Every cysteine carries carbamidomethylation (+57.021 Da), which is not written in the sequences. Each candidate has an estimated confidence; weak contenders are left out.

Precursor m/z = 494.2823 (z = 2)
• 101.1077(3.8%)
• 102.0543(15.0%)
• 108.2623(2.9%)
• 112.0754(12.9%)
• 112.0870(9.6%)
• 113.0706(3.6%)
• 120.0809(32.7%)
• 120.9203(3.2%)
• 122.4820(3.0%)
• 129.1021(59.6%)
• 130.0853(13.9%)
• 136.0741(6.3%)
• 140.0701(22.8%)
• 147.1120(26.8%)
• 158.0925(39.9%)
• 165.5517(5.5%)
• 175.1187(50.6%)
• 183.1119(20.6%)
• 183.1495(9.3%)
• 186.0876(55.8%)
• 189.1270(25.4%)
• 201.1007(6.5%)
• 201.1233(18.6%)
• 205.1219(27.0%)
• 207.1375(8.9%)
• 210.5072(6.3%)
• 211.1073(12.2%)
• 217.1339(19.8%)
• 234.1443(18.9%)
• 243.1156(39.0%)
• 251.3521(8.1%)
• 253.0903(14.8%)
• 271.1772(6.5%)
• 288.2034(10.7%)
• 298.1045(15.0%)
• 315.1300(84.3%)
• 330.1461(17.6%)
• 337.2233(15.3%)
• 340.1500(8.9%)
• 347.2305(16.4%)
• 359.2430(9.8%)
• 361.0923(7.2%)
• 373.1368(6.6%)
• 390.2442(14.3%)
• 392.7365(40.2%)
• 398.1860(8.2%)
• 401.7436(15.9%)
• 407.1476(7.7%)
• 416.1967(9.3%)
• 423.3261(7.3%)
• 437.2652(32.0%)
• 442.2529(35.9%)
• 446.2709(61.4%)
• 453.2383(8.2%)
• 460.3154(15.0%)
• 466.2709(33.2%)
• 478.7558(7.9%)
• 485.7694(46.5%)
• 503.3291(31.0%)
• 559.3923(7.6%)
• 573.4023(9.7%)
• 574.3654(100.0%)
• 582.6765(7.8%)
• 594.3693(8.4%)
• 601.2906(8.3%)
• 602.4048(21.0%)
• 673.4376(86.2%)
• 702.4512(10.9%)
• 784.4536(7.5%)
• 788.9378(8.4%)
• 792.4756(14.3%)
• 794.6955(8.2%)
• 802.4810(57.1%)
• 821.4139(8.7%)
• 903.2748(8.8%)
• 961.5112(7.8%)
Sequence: NAEVKSAIR
Certainty: 99%
Monoisotopic mass: 986.5509 Da | Precursor mass error: -0.9 ppm | Explained intensity: 49% | Backbone bonds with an ion: 8 of 8 | Neutral mass: 986.550 Da | Residues whose order the peaks leave open: none
Fragment matches: 574.3654 -> y5 | 673.4376 -> y6 | 315.1300 -> b3 | 446.2709 -> y4 | 802.4810 -> y7 | 186.0876 -> b2 | 175.1187 -> y1 | 485.7694 -> p-NH3(2+) | 392.7365 -> y7-H2O(2+) | 158.0925 -> a2 | 437.2652 -> y8(2+) | 401.7436 -> y7(2+) | 337.2233 -> y6(2+) | 298.1045 -> b3-NH3 | 102.0543 -> Imm-E | 288.2034 -> y2 | 359.2430 -> y3 | 112.0870 -> Imm-R-NH3 | 271.1772 -> y2-NH3 | 101.1077 -> Imm-K

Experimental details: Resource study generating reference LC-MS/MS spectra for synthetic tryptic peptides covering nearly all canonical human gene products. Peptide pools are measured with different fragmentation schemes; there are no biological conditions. Recorded for this sample: run type: standard. Fragmentation method: HCD. Origin: chemical peptide synthesis.